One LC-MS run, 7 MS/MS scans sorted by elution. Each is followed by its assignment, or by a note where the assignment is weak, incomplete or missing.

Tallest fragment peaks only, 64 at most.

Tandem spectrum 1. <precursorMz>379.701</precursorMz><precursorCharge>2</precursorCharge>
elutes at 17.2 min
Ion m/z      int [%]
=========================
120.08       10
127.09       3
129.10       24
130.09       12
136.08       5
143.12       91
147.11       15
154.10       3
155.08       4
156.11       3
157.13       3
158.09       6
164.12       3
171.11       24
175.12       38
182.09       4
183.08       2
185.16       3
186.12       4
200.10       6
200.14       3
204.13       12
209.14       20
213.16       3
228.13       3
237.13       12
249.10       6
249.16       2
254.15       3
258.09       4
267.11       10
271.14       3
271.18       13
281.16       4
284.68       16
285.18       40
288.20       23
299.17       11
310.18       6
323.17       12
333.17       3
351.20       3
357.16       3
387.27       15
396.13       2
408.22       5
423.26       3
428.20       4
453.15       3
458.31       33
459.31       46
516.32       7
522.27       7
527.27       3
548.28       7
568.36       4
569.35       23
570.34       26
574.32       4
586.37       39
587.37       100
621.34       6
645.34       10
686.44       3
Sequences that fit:
* HVNGFGK (0.90)
Formula: C34H51N11O9
Organism: Mus musculus
Explained peaks:
120.08,immonium F
129.10,y1-H2O
130.09,y1-NH3
147.11,y1
186.12,y2-H2O
204.13,y2
209.14,a2
237.13,b2
333.17,b3-H2O
351.20,y3
522.27,y5
621.34,y6

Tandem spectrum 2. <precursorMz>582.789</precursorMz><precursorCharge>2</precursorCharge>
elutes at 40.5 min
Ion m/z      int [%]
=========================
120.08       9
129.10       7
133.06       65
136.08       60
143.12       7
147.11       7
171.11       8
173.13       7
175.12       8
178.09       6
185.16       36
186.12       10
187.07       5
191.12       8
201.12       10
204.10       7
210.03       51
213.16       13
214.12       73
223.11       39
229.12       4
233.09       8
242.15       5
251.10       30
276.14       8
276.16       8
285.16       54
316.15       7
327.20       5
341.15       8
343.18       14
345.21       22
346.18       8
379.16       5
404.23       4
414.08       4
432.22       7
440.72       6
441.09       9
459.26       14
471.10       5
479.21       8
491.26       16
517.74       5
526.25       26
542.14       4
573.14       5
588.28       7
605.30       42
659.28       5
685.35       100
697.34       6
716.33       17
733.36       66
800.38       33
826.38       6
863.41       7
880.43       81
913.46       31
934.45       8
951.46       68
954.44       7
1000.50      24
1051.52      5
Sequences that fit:
* [+43.0058]-AVAFQNSQTR (0.85)
Formula: C48H77N17O17
Organism: Mus musculus
Explained peaks:
120.08,immonium F
175.12,y1
186.12,a2
214.12,b2
285.16,b3
404.23,y3
440.72,y7++
491.26,y4
605.30,y5
716.33,y6-NH3
733.36,y6
863.41,y7-NH3
880.43,y7
951.46,y8

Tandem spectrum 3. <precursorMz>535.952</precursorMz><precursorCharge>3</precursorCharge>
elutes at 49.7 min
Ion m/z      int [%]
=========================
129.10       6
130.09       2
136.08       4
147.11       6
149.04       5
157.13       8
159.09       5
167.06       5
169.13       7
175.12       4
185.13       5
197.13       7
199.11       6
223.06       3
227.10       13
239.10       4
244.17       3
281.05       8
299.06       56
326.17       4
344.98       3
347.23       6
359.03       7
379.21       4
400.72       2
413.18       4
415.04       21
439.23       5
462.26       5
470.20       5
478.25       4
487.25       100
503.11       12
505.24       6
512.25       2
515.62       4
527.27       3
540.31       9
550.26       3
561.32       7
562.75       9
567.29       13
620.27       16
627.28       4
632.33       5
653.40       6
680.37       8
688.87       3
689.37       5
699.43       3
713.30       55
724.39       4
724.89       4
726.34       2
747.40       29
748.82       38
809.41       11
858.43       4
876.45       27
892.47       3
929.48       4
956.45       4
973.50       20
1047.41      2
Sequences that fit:
* VGVLAASMEAKASSQR picked at isotope +1 (0.25)
Explained peaks:
129.10,a2
175.12,y1
724.89,y14++
747.40,y7
858.43,b9
876.45,y8
929.48,b10

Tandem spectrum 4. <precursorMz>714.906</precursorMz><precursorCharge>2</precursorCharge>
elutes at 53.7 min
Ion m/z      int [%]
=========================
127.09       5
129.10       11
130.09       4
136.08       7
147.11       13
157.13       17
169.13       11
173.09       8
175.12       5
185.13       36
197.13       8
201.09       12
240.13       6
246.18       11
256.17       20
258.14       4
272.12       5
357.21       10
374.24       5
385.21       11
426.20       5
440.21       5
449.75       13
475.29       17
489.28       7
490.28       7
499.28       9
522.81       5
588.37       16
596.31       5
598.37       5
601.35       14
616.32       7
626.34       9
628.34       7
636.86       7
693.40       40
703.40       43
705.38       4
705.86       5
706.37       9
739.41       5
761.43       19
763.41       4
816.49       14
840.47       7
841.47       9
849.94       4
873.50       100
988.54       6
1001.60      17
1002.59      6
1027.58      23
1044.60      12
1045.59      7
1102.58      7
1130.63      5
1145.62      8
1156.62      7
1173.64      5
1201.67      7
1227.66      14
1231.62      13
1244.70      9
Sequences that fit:
* LAAEK[+43.0058]GIDLTQVK (0.90)
Formula: C62H109N17O21
Organism: Mus musculus
Explained peaks:
129.10,y1-H2O
130.09,y1-NH3
147.11,y1
157.13,a2
173.09,int. AE-CO
185.13,b2
201.09,int. AE
246.18,y2
256.17,b3
272.12,int. AAE
357.21,y3-NH3
374.24,y3
385.21,b4
475.29,y4
522.81,y9++
588.37,y5
596.31,b6-NH3
703.40,y6
816.49,y7
873.50,y8
1027.58,y9-NH3
1044.60,y9
1156.62,y10-NH3
1173.64,y10
1227.66,y11-NH3

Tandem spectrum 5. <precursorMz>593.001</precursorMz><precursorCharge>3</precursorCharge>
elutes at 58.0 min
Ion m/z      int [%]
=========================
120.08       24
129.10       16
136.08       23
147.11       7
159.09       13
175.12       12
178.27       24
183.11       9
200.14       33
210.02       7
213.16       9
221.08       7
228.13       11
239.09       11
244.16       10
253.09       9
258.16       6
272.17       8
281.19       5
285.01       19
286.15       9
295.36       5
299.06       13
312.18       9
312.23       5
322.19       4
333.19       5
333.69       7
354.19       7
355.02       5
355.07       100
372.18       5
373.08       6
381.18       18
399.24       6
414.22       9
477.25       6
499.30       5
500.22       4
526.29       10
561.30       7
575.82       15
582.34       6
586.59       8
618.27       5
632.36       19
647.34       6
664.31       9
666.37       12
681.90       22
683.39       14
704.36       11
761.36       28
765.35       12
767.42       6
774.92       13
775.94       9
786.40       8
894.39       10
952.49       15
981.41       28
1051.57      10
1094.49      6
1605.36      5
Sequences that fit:
* NLWVLVVGQTPKEHR picked at isotope +1 (0.99)
Formula: C81H130N24O21
Organism: Mus musculus
Explained peaks:
159.09,immonium W
175.12,y1
200.14,a2
228.13,b2
312.18,y2
312.23,int. VLV
333.69,y5++
399.24,int. LWV
414.22,b3
526.29,y9++
575.82,y10++
632.36,y11++
666.37,y5
681.90,y12++
767.42,y6
774.92,y13++
952.49,y8
1051.57,y9

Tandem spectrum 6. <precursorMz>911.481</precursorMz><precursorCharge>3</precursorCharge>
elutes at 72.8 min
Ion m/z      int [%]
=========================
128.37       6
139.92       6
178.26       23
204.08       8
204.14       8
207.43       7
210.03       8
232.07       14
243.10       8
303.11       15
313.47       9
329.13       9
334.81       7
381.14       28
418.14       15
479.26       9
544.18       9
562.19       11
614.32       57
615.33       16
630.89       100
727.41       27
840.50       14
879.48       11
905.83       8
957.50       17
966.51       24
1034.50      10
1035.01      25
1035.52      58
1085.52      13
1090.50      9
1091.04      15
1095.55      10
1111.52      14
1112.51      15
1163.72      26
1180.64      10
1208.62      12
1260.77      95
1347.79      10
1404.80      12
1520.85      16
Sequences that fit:
* QWLLFEMSKNSLEEKKPTEAPPK picked at isotope +2 (0.30)
* YEFSNKGADIFLESLSRLNFLLR (0.20)
Explained peaks (first sequence):
727.41,y13++
957.50,y17++
1035.52,b8
1095.55,b18++
1208.62,y21++

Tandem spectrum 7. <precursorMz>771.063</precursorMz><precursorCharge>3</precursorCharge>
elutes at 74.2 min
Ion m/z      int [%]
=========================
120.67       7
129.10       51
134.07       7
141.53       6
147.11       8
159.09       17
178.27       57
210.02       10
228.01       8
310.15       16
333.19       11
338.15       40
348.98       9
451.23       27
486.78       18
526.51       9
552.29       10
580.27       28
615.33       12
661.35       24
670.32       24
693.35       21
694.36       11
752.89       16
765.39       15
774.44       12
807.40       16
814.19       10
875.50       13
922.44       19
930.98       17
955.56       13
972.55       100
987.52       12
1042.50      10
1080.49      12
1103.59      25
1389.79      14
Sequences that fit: unknown

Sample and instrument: The origin of the sample is Mus musculus. Sample details: material: kidney; time: adult; extract: 80S ribosome (monosome) proteins. The protease used was trypsin. Data were collected with HCD fragmentation on Orbitrap Fusion Lumos.